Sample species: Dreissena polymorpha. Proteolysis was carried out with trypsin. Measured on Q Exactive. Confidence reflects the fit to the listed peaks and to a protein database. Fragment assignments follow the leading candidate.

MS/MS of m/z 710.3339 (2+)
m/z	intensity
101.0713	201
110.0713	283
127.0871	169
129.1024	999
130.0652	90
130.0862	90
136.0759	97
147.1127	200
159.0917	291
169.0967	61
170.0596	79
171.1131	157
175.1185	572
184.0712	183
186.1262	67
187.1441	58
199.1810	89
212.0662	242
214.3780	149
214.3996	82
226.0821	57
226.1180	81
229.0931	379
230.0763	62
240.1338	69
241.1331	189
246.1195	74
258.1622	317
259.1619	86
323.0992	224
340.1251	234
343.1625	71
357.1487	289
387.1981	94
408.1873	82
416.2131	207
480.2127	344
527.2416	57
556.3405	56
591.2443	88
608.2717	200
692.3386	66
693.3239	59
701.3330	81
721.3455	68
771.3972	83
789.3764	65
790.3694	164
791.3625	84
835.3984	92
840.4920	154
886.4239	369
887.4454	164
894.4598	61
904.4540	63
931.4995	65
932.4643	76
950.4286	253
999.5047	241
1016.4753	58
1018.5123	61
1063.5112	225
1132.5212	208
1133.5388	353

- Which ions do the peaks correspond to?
  y1+ +K = 147.11, y4+ +GM(+15.99)E = 480.21, y5+ +Q = 608.27, y7+ +NL = 835.40, y8+ +D = 950.43, y9+ +L = 1063.51, b2+ +NN = 229.09, b3+ +Q = 357.15, y1-H2O+ = 129.10, y1-NH3+ = 130.09, y4-CH4SO+ = 416.21, y5-NH3+ = 591.24, y7-CH4SO+ = 771.40, y8-CH4SO+ = 886.42, y9-CH4SO+ = 999.50, b2-NH3+ = 212.07, b3-NH3+ = 340.13, precursor-H2O++ = 701.33, int LDN = 343.16, imm(Q) = 101.07

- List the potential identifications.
  NNQLDNLQGM(+15.99)EK
Assignment confidence: 99%

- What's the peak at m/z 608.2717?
  The ion y5+ accounts for m/z 608.2717: the last 5 residues (QGMEK), charge 1+.